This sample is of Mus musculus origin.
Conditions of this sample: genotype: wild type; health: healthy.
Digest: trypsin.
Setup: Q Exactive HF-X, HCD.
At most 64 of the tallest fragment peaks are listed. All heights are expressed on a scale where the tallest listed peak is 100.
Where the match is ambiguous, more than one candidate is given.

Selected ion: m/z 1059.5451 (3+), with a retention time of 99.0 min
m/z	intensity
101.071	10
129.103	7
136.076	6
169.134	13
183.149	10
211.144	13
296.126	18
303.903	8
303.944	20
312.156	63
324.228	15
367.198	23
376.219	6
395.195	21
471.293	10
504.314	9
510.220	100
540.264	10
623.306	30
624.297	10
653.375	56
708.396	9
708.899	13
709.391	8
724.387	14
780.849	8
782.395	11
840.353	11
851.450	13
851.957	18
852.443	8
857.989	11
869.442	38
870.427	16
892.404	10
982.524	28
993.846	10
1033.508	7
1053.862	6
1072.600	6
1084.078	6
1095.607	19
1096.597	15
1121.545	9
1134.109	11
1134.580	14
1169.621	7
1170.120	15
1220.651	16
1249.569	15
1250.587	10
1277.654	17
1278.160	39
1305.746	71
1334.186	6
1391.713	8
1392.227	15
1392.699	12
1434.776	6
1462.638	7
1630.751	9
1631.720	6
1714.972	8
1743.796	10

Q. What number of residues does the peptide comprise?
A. Length: 30 residues.

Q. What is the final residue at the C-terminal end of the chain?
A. Lysine, written K.

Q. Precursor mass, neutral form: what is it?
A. Neutral mass: 3175.613 Da; formula: (m/z − 1.00728) × 3.

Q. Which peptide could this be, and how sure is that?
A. (-17.03)-QSPVDIDTATAQHDPALQPLLISYDKAASK - high, 99%

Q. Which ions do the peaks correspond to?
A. 376.219 y4, 504.314 y5, 782.395 y7, 869.442 y8, 982.524 y9, 1095.607 y10, 1305.746 y12, 653.375 y12++, 1714.972 y16, 857.989 y16++, 1134.109 y21++, 1169.621 y22++, 1277.654 y24++, 1334.186 y25++, 1391.713 y26++, 296.126 b3, 395.195 b4, 510.220 b5, 623.306 b6, 1462.638 b14, 1630.751 b16, 1743.796 b17, 129.103 y1-H2O, 708.396 y13-H2O++, 708.899 y13-NH3++, 892.404 b9-H2O, 1392.699 b26-NH3++, 367.198 a4, 1053.862 parent-NH3+++, 183.149 internal PL-CO, 211.144 internal PL, 312.156 internal PVD, 324.228 internal PLL, 540.264 internal PVDID, 101.071 immonium Q, 136.076 immonium Y, 1170.120 y22++ 13C, 1278.160 y24++ 13C

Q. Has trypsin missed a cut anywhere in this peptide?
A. 1, on the C-terminal side of K26.

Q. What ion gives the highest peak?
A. The signal at m/z 510.220 is annotated b5: the first 5 residues (QSPVD), charge 1+.

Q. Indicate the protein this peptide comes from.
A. Carbonic anhydrase 2 (Ca2, P00920), residues 28 to 57 (not unique: other genes encoding it, 1).

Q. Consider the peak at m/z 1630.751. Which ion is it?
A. What appears at m/z 1630.751 is b16, namely the first 16 residues (QSPVDIDTATAQHDPA), charge 1+.